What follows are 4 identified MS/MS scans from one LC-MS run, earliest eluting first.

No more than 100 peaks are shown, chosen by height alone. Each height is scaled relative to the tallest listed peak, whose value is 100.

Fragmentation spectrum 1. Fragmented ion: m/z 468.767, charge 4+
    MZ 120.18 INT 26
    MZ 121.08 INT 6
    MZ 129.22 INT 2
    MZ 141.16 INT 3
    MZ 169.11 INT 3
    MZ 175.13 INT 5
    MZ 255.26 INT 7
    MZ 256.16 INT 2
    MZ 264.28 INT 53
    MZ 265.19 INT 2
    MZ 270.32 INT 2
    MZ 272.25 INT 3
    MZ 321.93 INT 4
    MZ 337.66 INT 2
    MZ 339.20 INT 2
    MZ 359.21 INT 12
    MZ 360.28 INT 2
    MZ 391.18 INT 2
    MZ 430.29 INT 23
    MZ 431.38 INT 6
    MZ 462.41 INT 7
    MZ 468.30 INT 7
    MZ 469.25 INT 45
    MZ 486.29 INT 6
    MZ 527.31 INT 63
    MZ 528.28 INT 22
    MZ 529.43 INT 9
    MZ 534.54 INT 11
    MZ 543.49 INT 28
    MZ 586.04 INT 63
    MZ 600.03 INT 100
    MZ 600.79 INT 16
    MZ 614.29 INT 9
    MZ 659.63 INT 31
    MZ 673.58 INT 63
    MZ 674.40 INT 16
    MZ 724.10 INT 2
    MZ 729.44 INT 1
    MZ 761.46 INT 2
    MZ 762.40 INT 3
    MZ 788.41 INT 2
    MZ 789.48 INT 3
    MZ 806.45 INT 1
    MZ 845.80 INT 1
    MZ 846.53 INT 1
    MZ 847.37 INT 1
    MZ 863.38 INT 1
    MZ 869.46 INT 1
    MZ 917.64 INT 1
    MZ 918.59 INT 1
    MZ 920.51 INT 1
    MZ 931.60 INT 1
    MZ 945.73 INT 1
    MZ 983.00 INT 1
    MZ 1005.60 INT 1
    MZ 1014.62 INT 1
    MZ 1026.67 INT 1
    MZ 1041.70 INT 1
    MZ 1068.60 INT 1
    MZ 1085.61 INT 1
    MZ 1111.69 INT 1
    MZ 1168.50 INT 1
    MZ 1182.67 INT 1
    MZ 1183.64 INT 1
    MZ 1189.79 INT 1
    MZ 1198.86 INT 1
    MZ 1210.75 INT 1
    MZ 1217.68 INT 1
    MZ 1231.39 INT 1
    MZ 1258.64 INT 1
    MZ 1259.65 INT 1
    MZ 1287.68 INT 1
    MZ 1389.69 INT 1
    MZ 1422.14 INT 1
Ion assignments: {"175.13": "y_1", "272.25": "y_2", "359.21": "y_3", "430.29": "y_4", "674.40": "y_6", "724.10": "y_13^2", "614.29": "b_6", "1085.61": "b_10", "543.49": "b_10^2", "600.03": "b_11^2", "129.22": "a_1", "264.28": "b_5^2 or y_5^2", "527.31": "y_5 or b_5", "534.54": "b_10-18^2 or b_15^3", "673.58": "b_12^2 or y_12^2", "120.18": "immonium F", "360.28": "y_3+i", "431.38": "y_4+i"}
Peptide: RGVLTSDRLSLFPASPR
Match confidence: 99%
Elemental formula: C82H138N26O24 | Theoretical neutral mass: 1871.0377 Da | Protein match: Pleckstrin homology-like domain family A member 2 (PHLDA2, Q53GA4) | Residues: 28-44 | Observed mass: 1871.039 Da | Stretches of unproven order: R1-L4, T5-S6, D7-S10, F12-P13

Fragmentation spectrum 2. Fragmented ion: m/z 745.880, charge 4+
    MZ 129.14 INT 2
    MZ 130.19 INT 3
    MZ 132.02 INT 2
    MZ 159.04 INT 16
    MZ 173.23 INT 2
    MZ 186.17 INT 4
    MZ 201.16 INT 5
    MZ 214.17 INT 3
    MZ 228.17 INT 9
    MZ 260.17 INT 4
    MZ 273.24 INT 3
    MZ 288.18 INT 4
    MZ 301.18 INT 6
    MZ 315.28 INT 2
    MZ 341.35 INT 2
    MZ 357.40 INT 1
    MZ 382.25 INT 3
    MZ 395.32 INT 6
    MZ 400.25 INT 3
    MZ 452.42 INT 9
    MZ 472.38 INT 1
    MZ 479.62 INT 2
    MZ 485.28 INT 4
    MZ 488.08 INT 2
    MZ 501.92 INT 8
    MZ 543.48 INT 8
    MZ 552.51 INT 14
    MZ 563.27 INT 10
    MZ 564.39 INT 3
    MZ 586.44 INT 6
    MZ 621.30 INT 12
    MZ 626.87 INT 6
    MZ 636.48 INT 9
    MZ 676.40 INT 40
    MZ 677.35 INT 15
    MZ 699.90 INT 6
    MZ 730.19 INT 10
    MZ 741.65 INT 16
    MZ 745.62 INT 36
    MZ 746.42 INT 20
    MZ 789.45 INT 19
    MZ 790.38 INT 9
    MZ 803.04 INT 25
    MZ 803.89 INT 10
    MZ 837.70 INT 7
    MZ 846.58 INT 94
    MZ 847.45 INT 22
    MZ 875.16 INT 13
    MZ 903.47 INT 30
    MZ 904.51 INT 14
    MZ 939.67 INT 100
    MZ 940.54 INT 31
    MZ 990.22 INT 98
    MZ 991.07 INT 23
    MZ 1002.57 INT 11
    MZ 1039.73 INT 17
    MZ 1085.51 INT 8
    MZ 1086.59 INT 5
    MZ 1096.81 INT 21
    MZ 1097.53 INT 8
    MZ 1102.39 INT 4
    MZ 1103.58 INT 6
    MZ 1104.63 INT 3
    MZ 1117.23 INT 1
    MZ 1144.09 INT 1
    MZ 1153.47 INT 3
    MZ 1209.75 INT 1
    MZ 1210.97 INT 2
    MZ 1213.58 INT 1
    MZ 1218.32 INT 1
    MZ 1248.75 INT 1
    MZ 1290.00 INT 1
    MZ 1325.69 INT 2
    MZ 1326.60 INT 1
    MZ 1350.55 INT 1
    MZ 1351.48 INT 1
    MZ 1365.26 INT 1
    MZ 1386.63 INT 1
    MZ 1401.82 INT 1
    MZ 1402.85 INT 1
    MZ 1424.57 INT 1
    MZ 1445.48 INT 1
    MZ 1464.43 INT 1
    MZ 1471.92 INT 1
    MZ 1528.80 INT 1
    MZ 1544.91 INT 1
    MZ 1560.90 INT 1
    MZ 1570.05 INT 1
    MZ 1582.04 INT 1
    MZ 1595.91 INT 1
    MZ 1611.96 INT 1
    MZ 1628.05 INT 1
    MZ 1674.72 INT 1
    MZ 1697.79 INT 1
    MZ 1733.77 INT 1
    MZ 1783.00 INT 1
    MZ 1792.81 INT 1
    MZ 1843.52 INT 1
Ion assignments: {"803.04": "y_13^2", "846.58": "y_14^2", "939.67": "y_15^2", "626.87": "y_15^3", "990.22": "y_16^2", "1039.73": "y_17^2", "1096.81": "y_18^2", "301.18": "b_2", "400.25": "b_3", "563.27": "b_4", "676.40": "b_5", "789.45": "b_6", "395.32": "b_6^2", "903.47": "b_7", "452.42": "b_7^2", "1002.57": "b_8", "501.92": "b_8^2", "1103.58": "b_9", "552.51": "b_9^2", "130.19": "y_1-17", "382.25": "b_3-18", "1085.51": "b_9-18", "636.48": "b_10-18^2", "875.16": "b_15-18^2", "273.24": "a_2", "741.65": "precursor-18^4", "159.04": "immonium W", "564.39": "b_4+i", "677.35": "b_5+i", "790.38": "b_6+i", "904.51": "b_7+i", "1104.63": "b_9+i"}
Peptide: HYVYIINVTWSDSTSQTIYRRYSK
Match confidence: 90%
Elemental formula: C136H202N36O40 | Theoretical neutral mass: 2979.4879 Da | Protein match: SH3 and PX domain-containing protein 2A (SH3PXD2A, Q5TCZ1) | Residues: 23-46 | Observed mass: 2979.491 Da | Stretches of unproven order: H1-Y2, D12-K24

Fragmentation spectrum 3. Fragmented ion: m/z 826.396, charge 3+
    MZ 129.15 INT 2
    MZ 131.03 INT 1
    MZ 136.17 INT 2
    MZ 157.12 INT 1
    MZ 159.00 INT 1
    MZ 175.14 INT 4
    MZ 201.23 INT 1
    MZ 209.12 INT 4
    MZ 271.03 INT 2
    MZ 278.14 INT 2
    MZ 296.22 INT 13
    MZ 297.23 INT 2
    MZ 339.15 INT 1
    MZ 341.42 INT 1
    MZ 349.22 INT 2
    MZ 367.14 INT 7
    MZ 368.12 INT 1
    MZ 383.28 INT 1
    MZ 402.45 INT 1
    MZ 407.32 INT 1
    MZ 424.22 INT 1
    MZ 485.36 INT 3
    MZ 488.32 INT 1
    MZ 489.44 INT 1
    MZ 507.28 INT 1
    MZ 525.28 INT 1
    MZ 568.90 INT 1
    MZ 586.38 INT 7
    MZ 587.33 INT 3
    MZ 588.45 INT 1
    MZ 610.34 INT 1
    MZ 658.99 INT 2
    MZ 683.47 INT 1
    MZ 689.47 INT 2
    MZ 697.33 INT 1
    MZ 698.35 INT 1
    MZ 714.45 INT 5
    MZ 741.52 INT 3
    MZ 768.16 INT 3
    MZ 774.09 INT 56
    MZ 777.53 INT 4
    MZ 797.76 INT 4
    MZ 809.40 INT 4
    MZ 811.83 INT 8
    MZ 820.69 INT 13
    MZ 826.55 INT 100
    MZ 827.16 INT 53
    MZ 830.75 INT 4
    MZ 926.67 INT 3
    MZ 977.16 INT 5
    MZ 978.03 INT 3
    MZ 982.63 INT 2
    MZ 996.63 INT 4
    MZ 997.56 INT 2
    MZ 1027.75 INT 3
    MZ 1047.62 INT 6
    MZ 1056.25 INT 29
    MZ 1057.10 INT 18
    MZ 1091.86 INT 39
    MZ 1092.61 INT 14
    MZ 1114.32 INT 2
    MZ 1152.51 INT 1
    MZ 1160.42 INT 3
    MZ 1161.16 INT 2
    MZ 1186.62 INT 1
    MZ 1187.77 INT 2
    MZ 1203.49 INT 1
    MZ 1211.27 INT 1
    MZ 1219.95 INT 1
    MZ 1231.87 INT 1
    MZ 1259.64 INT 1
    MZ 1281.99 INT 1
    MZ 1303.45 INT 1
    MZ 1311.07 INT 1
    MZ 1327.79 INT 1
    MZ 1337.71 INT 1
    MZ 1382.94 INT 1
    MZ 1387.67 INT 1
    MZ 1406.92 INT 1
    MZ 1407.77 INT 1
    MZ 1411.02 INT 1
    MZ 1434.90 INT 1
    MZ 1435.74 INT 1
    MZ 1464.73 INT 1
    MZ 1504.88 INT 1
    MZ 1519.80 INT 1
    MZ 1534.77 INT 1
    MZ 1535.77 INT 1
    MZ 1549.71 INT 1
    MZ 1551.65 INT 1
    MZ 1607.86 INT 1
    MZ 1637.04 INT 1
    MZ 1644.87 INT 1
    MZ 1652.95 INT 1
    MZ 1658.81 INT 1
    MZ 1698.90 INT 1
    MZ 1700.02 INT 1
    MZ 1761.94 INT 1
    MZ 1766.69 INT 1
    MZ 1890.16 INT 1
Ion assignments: {"175.14": "y_1", "201.23": "y_3^2", "996.63": "y_8", "977.16": "y_15^2", "1027.75": "y_16^2", "1056.25": "y_17^2", "1091.86": "y_18^2", "1160.42": "y_19^2", "774.09": "y_19^3", "296.22": "b_3", "367.14": "b_4", "424.22": "b_5", "525.28": "b_6", "610.34": "b_11^2", "741.52": "b_13^2", "383.28": "y_3-18", "1186.62": "y_20-18^2", "278.14": "b_3-18", "349.22": "b_4-18", "507.28": "b_6-18", "820.69": "precursor-18^3", "136.17": "immonium Y", "368.12": "b_4+i", "997.56": "y_8+i"}
Peptide: SAHAGTYEVRFFDEESYSLLR
Match confidence: 99%
Elemental formula: C111H161N29O36 | Theoretical neutral mass: 2476.1659 Da | Protein match: Translocon-associated protein subunit delta (SSR4, P51571) | Residues: 96-116 | Observed mass: 2476.166 Da | Stretches of unproven order: S1-A2, Y7-F11, F12-D13, E14-S18

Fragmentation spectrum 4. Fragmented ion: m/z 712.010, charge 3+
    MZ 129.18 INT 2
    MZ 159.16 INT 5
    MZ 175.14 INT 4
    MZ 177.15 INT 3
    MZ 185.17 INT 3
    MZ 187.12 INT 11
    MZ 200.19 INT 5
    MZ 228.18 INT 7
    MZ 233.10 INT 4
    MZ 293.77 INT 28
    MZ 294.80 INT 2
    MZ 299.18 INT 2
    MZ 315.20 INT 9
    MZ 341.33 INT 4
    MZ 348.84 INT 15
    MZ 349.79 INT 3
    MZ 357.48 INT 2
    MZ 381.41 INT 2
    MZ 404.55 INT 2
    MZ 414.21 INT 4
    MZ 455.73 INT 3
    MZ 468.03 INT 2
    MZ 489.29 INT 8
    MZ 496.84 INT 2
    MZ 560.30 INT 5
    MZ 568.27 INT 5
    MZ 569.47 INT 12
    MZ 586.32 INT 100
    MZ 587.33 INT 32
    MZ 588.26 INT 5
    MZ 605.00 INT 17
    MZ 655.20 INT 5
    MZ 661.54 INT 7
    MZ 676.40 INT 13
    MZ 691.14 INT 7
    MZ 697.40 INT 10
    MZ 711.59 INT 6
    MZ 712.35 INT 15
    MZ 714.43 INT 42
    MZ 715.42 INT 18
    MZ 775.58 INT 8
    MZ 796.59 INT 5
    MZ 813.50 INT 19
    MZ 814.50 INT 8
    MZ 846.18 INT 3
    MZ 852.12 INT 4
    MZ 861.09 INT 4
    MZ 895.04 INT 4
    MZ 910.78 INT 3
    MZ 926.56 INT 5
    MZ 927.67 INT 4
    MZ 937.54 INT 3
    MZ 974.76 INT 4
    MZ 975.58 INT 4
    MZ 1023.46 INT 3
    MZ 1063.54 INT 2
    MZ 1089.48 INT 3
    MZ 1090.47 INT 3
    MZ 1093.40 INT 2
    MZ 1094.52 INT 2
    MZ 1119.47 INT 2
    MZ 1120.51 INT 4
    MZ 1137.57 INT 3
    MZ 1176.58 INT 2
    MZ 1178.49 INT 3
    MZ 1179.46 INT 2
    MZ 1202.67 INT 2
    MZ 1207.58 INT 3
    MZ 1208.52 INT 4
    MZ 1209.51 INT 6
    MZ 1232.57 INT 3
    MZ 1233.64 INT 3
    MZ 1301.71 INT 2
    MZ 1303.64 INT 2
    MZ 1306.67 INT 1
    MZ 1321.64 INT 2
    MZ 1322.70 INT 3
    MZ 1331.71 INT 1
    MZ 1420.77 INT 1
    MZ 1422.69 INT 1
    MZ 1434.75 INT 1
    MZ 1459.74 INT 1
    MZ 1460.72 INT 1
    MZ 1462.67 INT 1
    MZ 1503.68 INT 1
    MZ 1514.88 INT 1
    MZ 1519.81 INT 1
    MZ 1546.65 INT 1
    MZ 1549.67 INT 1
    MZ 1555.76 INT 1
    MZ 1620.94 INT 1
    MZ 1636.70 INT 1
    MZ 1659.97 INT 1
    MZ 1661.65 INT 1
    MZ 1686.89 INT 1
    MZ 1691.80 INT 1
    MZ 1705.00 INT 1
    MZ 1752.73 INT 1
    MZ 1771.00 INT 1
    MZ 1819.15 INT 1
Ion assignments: {"175.14": "y_1", "813.50": "y_7", "926.56": "y_8", "1089.48": "y_9", "1202.67": "y_10", "775.58": "y_13^2", "1208.52": "b_11", "605.00": "b_11^2", "661.54": "b_12^2", "1686.89": "b_15", "560.30": "y_5-17", "697.40": "y_6-17", "348.84": "y_6-18^2 or b_7-18^2", "714.43": "y_6 or b_7", "814.50": "y_7+i"}
Peptide: VEDGPSEFALYIVHESGER
Match confidence: 99%
Elemental formula: C94H140N24O33 | Theoretical neutral mass: 2133.0015 Da | Protein match: Ras association domain-containing protein 4 (RASSF4, Q9H2L5) | Residues: 212-230 | Observed mass: 2133.008 Da | Stretches of unproven order: V1-S6, E7-A9, V13-E15, S16-E18

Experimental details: The sample was obtained from Homo sapiens. NP-40 lysis, pre-clearing, GFP-Trap nanobody pull-down, on-bead trypsin/LysC digestion, C18 StageTip desalting; nanoLC (50 cm C18, 100 min gradient) on Orbitrap Fusion, Orbitrap MS1 at 120,000, HCD MS2 in ion trap. Sample conditions: strain: MDA-MB-231; material: cell lysate; treatment: plated on fibrillar type I collagen; time: 90 min on collagen; extract: anti-GFP immunoprecipitation (GFP-Trap), on-bead digest. Protein cleavage by trypsin. Instrument used: Orbitrap Fusion. Fragmentation used: HCD. The fragment scans are low resolution (about ±0.5 m/z).